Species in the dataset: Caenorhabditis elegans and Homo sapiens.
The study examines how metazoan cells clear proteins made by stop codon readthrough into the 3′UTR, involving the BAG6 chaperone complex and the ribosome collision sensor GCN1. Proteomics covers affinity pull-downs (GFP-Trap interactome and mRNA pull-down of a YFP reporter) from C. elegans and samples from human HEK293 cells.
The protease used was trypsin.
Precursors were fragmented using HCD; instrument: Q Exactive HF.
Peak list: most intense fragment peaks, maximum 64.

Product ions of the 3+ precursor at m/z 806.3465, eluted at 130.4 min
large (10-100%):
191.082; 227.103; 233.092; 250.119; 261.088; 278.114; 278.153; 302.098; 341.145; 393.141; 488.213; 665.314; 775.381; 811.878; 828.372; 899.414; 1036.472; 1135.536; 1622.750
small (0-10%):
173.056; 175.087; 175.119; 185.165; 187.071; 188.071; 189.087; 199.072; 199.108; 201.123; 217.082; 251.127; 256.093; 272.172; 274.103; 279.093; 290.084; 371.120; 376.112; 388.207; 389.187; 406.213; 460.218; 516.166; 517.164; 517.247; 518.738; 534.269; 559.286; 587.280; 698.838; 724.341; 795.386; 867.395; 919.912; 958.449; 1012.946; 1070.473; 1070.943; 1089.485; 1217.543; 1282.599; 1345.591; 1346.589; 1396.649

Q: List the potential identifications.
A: NYDGESEPENFVHAYMQQMK (high)

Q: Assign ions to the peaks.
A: a2+ = 250.119; y13++ = 811.878; y8+ = 1036.472; b2+ = 278.114; y7+ = 899.414; internal PEN = 341.145; b2-NH3+ = 261.088; y13+ = 1622.750; y6+ = 828.372; y5+ = 665.314; y2+ = 278.153; internal PENF = 488.213; y9+ = 1135.536; internal EP = 227.103; internal DGE = 302.098; b3+ = 393.141; internal PENFVH = 724.341; y15++ = 919.912; internal ES = 217.082; internal GE = 187.071; y3+ = 406.213; internal ES-H2O = 199.072; y3-NH3+ = 389.187; b3-NH3+ = 376.112; y18++ = 1070.473; internal PENFV = 587.280; y4-NH3+ = 517.247; y10+ = 1282.599; internal GES-H2O = 256.093; y14-H2O++ = 867.395; y4+ = 534.269; y17++ = 1012.946; y11+ = 1396.649; internal DG = 173.056; internal EP-CO = 199.108; y8++ = 518.738; y11++ = 698.838; internal GES = 274.103; internal ES-CO = 189.087

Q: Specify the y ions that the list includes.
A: y2, y3, y4, y5, y6, y7, y8, y9, y10, y11, y13, y15, y17 and y18.

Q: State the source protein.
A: CYtochrome P450 family (cyp-14a5, Q27531, Caenorhabditis elegans), residues 257 to 276.